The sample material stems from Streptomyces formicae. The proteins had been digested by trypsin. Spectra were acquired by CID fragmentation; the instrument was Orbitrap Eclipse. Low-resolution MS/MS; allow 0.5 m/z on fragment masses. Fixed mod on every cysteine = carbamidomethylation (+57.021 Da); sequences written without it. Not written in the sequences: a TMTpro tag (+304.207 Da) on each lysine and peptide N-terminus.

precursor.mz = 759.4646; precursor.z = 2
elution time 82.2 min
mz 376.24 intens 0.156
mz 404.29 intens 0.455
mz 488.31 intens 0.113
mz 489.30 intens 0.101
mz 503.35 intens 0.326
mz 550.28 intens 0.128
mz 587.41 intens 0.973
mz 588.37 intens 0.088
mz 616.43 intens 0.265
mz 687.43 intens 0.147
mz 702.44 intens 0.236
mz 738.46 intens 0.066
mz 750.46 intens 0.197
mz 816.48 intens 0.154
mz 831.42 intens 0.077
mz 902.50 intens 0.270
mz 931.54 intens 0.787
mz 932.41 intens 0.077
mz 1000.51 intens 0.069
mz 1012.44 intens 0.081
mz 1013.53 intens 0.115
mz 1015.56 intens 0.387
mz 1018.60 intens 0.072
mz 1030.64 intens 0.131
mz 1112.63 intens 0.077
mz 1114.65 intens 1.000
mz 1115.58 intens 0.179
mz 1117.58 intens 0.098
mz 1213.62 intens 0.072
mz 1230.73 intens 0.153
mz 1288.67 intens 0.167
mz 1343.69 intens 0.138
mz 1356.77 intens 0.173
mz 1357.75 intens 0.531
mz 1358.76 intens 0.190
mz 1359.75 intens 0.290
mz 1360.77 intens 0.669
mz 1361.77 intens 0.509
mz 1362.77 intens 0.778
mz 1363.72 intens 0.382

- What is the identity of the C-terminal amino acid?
  R (arginine).

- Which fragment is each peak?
  587.41 (y5) | 702.44 (y6 +D) | 831.42 (y7 +E) | 902.50 (y8 +A) | 1015.56 (y9 +I) | 1114.65 (y10 +V) | 404.29 (b1 +V) | 503.35 (b2 +V) | 616.43 (b3 +I) | 687.43 (b4 +A) | 816.48 (b5 +E) | 931.54 (b6 +D) | 1018.60 (b7 +S) | 1117.58 (b8 +V) | 1230.73 (b9 +L) | 1343.69 (b10 +L) | 1000.51 (b7-H2O) | 1213.62 (b9-NH3) | 376.24 (a1) | 750.46 (p-H2O++) | 932.41 (b6 iso1) | 1115.58 (y10 iso1)

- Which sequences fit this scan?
  VVIAEDSVLLR
Estimated confidence: 99%

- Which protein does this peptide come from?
  Response regulator transcription factor (J4032_03505, A0ABY3WDQ0), residues 7 to 17 (not unique: other genes encoding it, 1).

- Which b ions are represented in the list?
  b1, b2, b3, b4, b5, b6, b7, b8, b9 and b10.

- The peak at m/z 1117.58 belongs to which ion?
  The ion observed at m/z 1117.58 is b8. It represents the first 8 residues (VVIAEDSV), charge 1+.

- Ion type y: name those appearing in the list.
  y5, y6, y7, y8, y9 and y10.